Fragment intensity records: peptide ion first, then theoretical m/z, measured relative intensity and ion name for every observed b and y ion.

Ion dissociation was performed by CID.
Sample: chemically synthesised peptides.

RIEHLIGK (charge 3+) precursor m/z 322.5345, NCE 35
147.11(18) y1;
200.12(1) b3 2+;
204.13(38) y2;
215.65(16) y4 2+;
268.65(100) b4 2+;
270.19(6) b2;
284.18(18) y5 2+;
317.22(32) y3;
325.19(11) b5 2+;
381.73(19) b6 2+;
399.24(49) b3;
405.25(2) y7 2+;
410.25(24) b7 2+;
430.30(55) y4;
536.29(73) b4;
567.36(2) y5;
649.38(6) b5

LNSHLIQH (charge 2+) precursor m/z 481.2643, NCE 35
156.08(74) y1;
228.13(29) b2;
283.16(2) b5 2+;
284.14(12) y2;
315.17(15) b3;
324.18(22) y5 2+;
339.70(4) b6 2+;
367.70(78) y6 2+;
397.22(38) y3;
403.73(2) b7 2+;
424.72(76) y7 2+;
452.23(23) b4;
510.30(41) y4;
565.31(42) b5;
647.36(36) y5;
678.39(39) b6;
734.39(71) y6;
806.45(100) b7;
848.44(5) y7

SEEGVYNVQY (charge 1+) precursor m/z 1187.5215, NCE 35
403.15(2) b4;
409.21(2) y3;
502.21(4) b5;
523.25(7) y4;
665.28(9) b6;
686.31(21) y5;
779.32(12) b7;
785.38(1) y6;
842.40(12) y7;
878.39(100) b8;
971.45(32) y8;
1006.45(50) b9

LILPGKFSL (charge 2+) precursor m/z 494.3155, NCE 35
227.18(50) b2;
324.69(2) y6 2+;
340.26(52) b3;
381.23(40) y7 2+;
428.77(2) b8 2+;
437.31(1) b4;
551.32(2) y5;
648.37(100) y6;
761.46(54) y7;
856.53(1) b8

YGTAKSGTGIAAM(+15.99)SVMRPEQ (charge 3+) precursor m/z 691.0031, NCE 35
373.17(20) y3;
468.74(2) b10 2+;
497.23(2) y8 2+;
504.26(2) b11 2+;
521.27(1) b5;
529.27(22) y4;
532.75(3) y9 2+;
539.78(3) b12 2+;
568.27(1) y10 2+;
608.30(1) b6;
613.30(6) b13 2+;
624.81(1) y11 2+;
653.32(2) y12 2+;
656.81(6) b14 2+;
660.31(30) y5;
665.33(1) b7;
706.35(6) b15 2+;
759.38(5) y6;
771.87(23) b16 2+;
823.39(1) b9;
839.92(3) y16 2+;
846.41(8) y7;
849.92(100) b17 2+;
898.45(3) b18 2+;
936.48(4) b10;
954.47(2) y19 2+;
962.97(24) b19 2+;
993.45(3) y8;
1007.52(4) b11;
1064.49(1) y9;
1078.55(2) b12

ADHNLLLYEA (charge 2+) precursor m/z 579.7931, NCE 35
187.07(1) b2;
219.10(8) y2;
382.16(29) y3;
470.75(9) b8 2+;
495.24(10) y4;
535.27(100) b9 2+;
544.27(1) y9 2+;
551.26(3) b5;
608.33(3) y5;
664.34(16) b6;
777.43(43) b7;
940.49(36) b8

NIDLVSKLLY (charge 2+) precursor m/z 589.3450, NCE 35
182.08(23) y1;
228.13(10) b2;
295.17(20) y2;
343.16(9) b3;
385.72(4) b7 2+;
408.25(3) y3;
442.27(26) b8 2+;
456.25(12) b4;
498.81(79) b9 2+;
532.32(1) y9 2+;
536.34(8) y4;
555.31(18) b5;
623.38(27) y5;
642.35(6) b6;
722.44(21) y6;
770.44(15) b7;
835.53(6) y7;
883.52(67) b8;
950.56(35) y8;
996.61(100) b9

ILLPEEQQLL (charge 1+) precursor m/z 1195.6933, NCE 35
501.30(3) y4;
630.35(2) y5;
695.40(4) b6;
823.46(8) b7;
856.44(64) y7;
951.51(45) b8;
969.53(39) y8;
1064.60(100) b9;
1082.61(15) y9

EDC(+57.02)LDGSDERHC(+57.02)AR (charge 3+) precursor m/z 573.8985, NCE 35
245.08(1) b2;
350.18(4) y5 2+;
405.11(4) b3;
406.19(4) y3;
414.70(21) y6 2+;
472.21(9) y7 2+;
515.73(7) y8 2+;
518.19(1) b4;
543.25(4) y4;
544.24(87) y9 2+;
601.75(100) y10 2+;
633.22(2) b5;
658.29(36) y11 2+;
738.31(16) y12 2+;
795.82(1) y13 2+;
892.30(1) b8

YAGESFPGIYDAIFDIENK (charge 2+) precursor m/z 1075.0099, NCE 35
390.20(2) y3;
421.17(2) b4;
503.28(4) y4;
508.20(5) b5;
618.31(1) y5;
655.27(13) b6;
747.88(12) y13 2+;
752.33(2) b7;
765.38(19) y6;
809.35(4) b8;
821.41(4) y14 2+;
864.93(1) y15 2+;
878.46(7) y7;
922.43(9) b9;
929.45(3) y16 2+;
949.50(10) y8;
957.96(3) y17 2+;
993.48(3) y18 2+;
1064.53(8) y9;
1200.52(5) b11;
1227.59(34) y10;
1271.56(1) b12;
1340.67(2) y11;
1384.64(6) b13;
1397.69(4) y12;
1494.75(100) y13;
1531.71(1) b14;
1641.82(6) y14;
1646.74(2) b15;
1728.85(5) y15;
1759.82(2) b16;
1888.86(1) b17

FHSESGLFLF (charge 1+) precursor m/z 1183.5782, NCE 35
588.24(2) b5;
645.26(2) b6;
758.35(18) b7;
899.45(4) y8;
905.42(39) b8;
1018.50(100) b9;
1036.51(5) y9

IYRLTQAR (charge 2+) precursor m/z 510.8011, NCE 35
175.12(33) y1;
246.16(7) y2;
277.15(14) b2;
324.20(1) b5 2+;
372.73(16) y6 2+;
374.21(12) y3;
388.23(5) b6 2+;
423.75(4) b7 2+;
433.26(38) b3;
454.26(19) y7 2+;
475.26(43) y4;
546.34(10) b4;
588.35(100) y5;
647.39(15) b5;
744.45(2) y6;
775.45(36) b6;
846.48(69) b7